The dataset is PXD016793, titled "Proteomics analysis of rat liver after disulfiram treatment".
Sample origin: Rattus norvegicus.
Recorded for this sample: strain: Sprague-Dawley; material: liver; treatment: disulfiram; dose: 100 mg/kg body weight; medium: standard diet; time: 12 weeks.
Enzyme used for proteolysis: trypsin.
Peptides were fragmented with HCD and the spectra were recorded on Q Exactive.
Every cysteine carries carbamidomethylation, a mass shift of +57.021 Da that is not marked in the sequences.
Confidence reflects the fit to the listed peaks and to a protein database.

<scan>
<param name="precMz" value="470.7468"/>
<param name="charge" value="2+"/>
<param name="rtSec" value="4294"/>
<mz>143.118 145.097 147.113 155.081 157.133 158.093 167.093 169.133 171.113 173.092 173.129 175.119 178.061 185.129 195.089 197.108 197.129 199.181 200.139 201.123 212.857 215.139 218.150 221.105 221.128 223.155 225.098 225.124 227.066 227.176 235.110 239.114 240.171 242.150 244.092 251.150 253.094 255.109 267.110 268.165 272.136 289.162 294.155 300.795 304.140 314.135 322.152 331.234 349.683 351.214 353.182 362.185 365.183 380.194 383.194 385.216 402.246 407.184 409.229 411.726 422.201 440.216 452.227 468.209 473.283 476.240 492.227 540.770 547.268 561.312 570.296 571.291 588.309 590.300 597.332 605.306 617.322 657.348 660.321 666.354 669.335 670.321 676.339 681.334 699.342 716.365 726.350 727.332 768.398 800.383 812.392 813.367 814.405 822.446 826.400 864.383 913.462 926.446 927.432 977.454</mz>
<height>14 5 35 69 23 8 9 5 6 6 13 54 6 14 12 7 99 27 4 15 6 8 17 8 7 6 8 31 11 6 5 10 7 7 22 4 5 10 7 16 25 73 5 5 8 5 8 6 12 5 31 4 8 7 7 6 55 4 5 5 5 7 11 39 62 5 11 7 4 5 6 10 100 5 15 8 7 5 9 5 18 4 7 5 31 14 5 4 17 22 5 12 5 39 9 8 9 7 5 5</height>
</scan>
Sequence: (-17.03)-QIQDAINR - firm
Mods: cyclisation to pyroglutamate on the N-terminus; Precursor mass error: +1.8 ppm; Matched intensity: 49%; Cleavages seen: 6 of 7; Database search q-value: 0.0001; From protein: ATP synthase peripheral stalk subunit b, mitochondrial (Atp5pb, P19511); Species: Rattus norvegicus
Fragment matches:
588.309 y5
197.129 a2
289.162 y2
473.283 y4
402.246 y3
175.119 y1
468.209 b4
225.124 b2
699.342 y6-NH3
353.182 b3
272.136 y2-NH3
157.133 internal AI-CO
244.092 internal QD
185.129 internal AI
716.365 y6
349.683 y6-H2O 2+
158.093 y1-NH3
242.150 internal IQ
440.216 a4
385.216 y3-NH3
570.296 y5-H2O